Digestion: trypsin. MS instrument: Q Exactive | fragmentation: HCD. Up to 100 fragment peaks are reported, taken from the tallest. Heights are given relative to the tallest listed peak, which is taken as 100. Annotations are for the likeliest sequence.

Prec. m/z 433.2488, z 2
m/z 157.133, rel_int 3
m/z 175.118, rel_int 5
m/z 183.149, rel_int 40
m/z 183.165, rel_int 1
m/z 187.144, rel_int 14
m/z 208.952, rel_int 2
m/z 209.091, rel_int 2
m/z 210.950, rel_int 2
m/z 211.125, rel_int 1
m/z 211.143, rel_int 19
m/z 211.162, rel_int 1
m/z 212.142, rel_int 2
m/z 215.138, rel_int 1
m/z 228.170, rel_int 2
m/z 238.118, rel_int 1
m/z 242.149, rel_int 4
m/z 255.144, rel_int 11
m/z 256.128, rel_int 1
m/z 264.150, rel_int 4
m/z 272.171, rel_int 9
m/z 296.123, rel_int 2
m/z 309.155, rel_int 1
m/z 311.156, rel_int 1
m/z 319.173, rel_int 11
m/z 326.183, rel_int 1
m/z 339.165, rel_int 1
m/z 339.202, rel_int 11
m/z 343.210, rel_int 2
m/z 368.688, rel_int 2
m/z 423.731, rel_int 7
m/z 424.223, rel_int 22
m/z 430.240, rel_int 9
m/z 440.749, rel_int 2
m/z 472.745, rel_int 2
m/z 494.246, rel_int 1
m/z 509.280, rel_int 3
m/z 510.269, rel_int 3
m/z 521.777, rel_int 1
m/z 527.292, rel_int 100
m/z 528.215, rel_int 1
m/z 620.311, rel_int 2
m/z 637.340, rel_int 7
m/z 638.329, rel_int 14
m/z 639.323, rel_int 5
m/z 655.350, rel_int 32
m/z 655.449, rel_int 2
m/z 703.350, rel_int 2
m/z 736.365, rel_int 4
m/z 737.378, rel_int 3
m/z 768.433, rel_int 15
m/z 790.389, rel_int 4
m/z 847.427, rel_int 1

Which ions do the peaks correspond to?
175.118 is y1, 183.149 is a2, 211.143 is b2, 238.118 is int(PSA-H2O), 242.149 is int(LQ), 255.144 is y2-NH3, 256.128 is int(PSA), 264.150 is y5²⁺, 272.171 is y2, 319.173 is y6-H2O²⁺, 326.183 is y3-NH3, 339.202 is b3, 343.210 is y3, 430.240 is y4, 509.280 is y5-H2O, 510.269 is y5-NH3, 527.292 is y5, 637.340 is y6-H2O, 638.329 is y6-NH3, 655.350 is y6, 768.433 is y7

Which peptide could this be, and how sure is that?
PLQPSAPR
Probability correct: 99%
Not ruled out: none in contention

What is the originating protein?
Major vault protein (Mvp, Q62667), residues 445 to 452.

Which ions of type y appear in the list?
y1, y2, y3, y4, y5, y6 and y7.

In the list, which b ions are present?
b2 and b3.